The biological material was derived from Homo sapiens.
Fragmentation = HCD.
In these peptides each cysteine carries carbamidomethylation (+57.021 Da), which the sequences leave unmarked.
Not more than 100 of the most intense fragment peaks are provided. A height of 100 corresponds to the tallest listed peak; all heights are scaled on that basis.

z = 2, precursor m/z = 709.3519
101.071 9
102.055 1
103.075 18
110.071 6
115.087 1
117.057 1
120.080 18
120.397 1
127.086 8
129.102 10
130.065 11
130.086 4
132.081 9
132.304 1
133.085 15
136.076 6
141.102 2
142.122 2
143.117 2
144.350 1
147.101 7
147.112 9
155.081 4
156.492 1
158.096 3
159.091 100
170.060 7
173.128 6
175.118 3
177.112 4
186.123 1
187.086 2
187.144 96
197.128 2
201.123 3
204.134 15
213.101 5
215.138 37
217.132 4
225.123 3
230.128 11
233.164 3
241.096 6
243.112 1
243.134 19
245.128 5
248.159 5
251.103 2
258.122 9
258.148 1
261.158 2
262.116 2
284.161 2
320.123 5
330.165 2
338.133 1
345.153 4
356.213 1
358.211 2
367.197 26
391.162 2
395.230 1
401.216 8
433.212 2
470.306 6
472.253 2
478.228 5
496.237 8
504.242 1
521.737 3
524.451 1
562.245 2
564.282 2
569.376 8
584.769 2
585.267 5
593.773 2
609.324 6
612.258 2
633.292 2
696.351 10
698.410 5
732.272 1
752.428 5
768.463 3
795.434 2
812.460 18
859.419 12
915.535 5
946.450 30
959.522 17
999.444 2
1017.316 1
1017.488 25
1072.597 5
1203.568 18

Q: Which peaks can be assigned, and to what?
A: 102.055 (imm E); 129.102 (y1-H2O); 130.086 (y1-NH3); 136.076 (imm Y); 147.112 (y1); 159.091 (imm W); 173.128 (SL-CO internal); 186.123 (y2-H2O); 187.144 (a2); 197.128 (b2-H2O); 201.123 (SL internal); 204.134 (y2); 215.138 (b2); 225.123 (LE-H2O internal); 230.128 (WA-CO internal); 243.134 (LE internal); 251.103 (SY internal); 258.122 (WA internal); 320.123 (SYS-H2O internal); 330.165 (SLE internal); 338.133 (SYS internal); 345.153 (WAS internal); 367.197 (y3); 401.216 (b3); 472.253 (b4); 478.228 (y4-H2O); 496.237 (y4); 593.773 (y10-NH3^2); 609.324 (y5); 696.351 (y6); 859.419 (y7); 946.450 (y8); 1017.488 (y9); 1203.568 (y10)

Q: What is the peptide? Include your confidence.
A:
#1 TLWASYSLEYGK | 0.99

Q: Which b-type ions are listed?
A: b2, b3 and b4.

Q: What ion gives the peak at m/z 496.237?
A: Peak m/z 496.237 -> y4: the last 4 residues (EYGK), charge 1+.

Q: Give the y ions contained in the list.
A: y1, y2, y3, y4, y5, y6, y7, y8, y9 and y10.